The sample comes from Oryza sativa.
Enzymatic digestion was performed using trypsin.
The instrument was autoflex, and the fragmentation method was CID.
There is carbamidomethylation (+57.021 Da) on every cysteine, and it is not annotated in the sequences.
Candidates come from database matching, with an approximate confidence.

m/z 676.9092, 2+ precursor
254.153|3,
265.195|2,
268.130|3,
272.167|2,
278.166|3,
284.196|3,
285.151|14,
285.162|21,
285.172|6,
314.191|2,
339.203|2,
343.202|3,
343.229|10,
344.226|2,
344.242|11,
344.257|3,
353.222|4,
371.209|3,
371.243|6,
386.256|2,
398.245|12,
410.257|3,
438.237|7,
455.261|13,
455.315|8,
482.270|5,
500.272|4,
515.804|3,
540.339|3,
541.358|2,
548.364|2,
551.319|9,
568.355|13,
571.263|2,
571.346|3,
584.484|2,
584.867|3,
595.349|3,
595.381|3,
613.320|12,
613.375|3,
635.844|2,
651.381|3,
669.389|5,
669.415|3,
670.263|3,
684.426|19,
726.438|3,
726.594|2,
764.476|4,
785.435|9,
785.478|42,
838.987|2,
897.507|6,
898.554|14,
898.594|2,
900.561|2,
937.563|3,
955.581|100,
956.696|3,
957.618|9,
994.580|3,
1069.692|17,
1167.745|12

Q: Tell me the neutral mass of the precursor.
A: Result 1351.804 Da; calc: (m/z − 1.00728) × 2.

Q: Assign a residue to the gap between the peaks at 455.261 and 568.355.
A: Peak-to-peak difference 113.094; matches leucine or isoleucine (L/I), residue mass 113.084.

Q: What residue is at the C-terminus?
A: K (lysine).

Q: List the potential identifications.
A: ANVLGITLDIPVK
Probability correct: 0.99
Not ruled out: none

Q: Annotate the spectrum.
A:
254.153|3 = ?,
265.195|2 = ?,
268.130|3 = b3-NH3,
272.167|2 = ?,
278.166|3 = ?,
284.196|3 = int. LGI,
285.151|14 = b3,
285.162|21 = ?,
285.172|6 = ?,
314.191|2 = ?,
339.203|2 = ?,
343.202|3 = ?,
343.229|10 = y3,
344.226|2 = ?,
344.242|11 = ?,
344.257|3 = ?,
353.222|4 = ?,
371.209|3 = ?,
371.243|6 = ?,
386.256|2 = ?,
398.245|12 = b4,
410.257|3 = ?,
438.237|7 = b5-NH3,
455.261|13 = b5,
455.315|8 = ?,
482.270|5 = ?,
500.272|4 = ?,
515.804|3 = ?,
540.339|3 = ?,
541.358|2 = ?,
548.364|2 = ?,
551.319|9 = b6-NH3,
568.355|13 = b6,
571.263|2 = ?,
571.346|3 = y5,
584.484|2 = ?,
584.867|3 = ?,
595.349|3 = ?,
595.381|3 = ?,
613.320|12 = ?,
613.375|3 = ?,
635.844|2 = ?,
651.381|3 = b7-H2O,
669.389|5 = b7,
669.415|3 = ?,
670.263|3 = ?,
684.426|19 = y6,
726.438|3 = ?,
726.594|2 = ?,
764.476|4 = b8-H2O,
785.435|9 = ?,
785.478|42 = y7,
838.987|2 = ?,
897.507|6 = b9,
898.554|14 = y8,
898.594|2 = ?,
900.561|2 = ?,
937.563|3 = y9-H2O,
955.581|100 = y9,
956.696|3 = ?,
957.618|9 = ?,
994.580|3 = ?,
1069.692|17 = ?,
1167.745|12 = y11